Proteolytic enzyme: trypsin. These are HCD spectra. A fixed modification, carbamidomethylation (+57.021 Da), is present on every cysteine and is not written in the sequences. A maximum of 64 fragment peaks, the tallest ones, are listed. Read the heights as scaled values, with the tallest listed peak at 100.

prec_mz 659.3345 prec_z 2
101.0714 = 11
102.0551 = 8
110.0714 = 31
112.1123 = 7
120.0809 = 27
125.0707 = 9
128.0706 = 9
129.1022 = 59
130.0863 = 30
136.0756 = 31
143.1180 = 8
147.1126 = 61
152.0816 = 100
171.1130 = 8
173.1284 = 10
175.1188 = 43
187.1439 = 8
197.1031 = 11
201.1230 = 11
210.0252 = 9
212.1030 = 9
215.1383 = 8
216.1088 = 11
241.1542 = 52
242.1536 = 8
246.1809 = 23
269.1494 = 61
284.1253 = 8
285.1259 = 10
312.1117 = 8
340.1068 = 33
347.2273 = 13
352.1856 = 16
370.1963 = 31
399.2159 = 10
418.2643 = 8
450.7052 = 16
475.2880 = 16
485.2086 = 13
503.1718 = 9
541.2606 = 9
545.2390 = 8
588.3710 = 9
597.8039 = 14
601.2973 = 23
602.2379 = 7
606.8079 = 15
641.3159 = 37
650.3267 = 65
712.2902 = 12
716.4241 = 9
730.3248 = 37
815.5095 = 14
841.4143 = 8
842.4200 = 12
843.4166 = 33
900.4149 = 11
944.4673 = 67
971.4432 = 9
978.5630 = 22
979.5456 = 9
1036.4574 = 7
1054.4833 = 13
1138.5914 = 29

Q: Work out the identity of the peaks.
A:
  147.1126 y1
  246.1809 y2
  347.2273 y3
  418.2643 y4
  475.2880 y5
  588.3710 y6
  716.4241 y7
  978.5630 y9
  1138.5914 y10
  340.1068 b2
  503.1718 b3
  602.2379 b4
  900.4149 b7
  450.7052 b7++
  971.4432 b8
  129.1022 y1-H2O
  130.0863 y1-NH3
  712.2902 b5-H2O
  1054.4833 b9-H2O
  152.0816 a1
  312.1117 a2
  650.3267 parent-H2O++
  143.1180 int LG-CO
  171.1130 int LG
  173.1284 int TV-CO
  201.1230 int TV
  101.0714 imm. Q
  110.0714 imm. H
  136.0756 imm. Y

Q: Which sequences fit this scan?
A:
* (+42.01)-HCYVQLGATVK [85%]

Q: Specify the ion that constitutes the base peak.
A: The ion a1 accounts for m/z 152.0816: the first residue (H), charge 1+, minus CO.

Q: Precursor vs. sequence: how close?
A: Taking 659.3346 as the calculated m/z, the error equals -0.2 ppm.

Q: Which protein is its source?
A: Unconventional myosin-VIIb (Myo7b, Q99MZ6), residues 1331 to 1341.